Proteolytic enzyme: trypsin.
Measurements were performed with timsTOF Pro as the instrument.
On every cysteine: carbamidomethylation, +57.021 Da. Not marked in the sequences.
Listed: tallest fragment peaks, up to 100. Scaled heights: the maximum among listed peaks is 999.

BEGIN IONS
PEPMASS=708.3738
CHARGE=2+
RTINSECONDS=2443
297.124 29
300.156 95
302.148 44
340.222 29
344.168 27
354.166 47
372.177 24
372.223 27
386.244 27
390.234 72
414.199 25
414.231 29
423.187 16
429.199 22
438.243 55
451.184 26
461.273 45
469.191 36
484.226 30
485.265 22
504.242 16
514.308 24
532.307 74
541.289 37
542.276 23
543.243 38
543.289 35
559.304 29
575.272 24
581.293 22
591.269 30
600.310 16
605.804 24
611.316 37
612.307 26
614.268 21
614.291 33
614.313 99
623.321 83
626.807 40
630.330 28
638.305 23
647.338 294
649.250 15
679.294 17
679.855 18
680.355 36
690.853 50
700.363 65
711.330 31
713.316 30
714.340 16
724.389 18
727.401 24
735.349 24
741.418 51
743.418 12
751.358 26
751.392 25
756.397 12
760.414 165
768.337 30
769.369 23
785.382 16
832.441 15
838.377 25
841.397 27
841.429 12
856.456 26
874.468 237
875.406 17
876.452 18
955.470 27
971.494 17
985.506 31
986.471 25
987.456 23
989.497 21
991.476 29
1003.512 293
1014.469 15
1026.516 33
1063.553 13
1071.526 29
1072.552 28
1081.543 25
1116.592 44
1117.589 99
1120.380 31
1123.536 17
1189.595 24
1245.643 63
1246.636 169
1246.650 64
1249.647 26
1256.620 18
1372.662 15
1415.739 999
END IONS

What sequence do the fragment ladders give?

At charge 2+, a precursor m/z of 708.3738 gives a neutral mass of 1414.733 Da.

y series, reading in from the C-terminus, initial value water plus a proton (19.018):
y 390.234: +371.216 = unidentified residues
y 461.273: +71.039 = A
y 532.307: +71.034 = A
y 647.338: +115.031 = D
y 760.414: +113.076 = L/I
y 874.468: +114.054 = N
y 1003.512: +129.044 = E
y 1116.592: +113.080 = L/I
y 1245.643: +129.051 = E
Intact peptide (MH+) less the final y ion: 170.10 = a gap that could be A + V, or G + L/I

Start at 1.007 (a proton) and follow the b series from the N-terminus:
b 300.156: +299.149 = a gap that could be L/I + W
b 542.276: +242.120 = a gap that could be E + L/I, or K + N, or N + Q
b 955.470: +413.194 = unidentified residues
b 1026.516: +71.046 = A
The whole peptide (MH+ - H2O) lies 371.21 above the last b ion, matching unidentified residues

Putting the steps together: (170.10 Da)ELENLDAA(371.216 Da). This is not a full sequence. I and L are not distinguished.

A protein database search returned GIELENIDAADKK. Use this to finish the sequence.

- GI: calculated 170.106, observed 170.10
- DKK: calculated 371.217, observed 371.216
Whole peptide: calculated 1414.730 Da, measured 1414.733.

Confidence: 0.99
Explained peaks:
y3 390.234
y4 461.273
y5 532.307
y6 647.338
y7 760.414
y8 874.468
y9 1003.512
y10 1116.592
y11 1245.643
y11^2 623.321
y12^2 679.855
b3 300.156
b5 542.276
b9 955.470
b10 1026.516
y3-H2O 372.223
y5-H2O 514.308
y8-H2O 856.456
y9-H2O 985.506
y9-NH3 986.471
y11-H2O^2 614.313
b6-H2O 638.305
b7-H2O 751.392
b11-H2O 1123.536
b12-NH3^2 626.807
precursor 1415.739
int ELE-H2O 354.166
int ELE 372.177
int NIDA 414.199
int IELE 485.265
y11 iso1 1246.650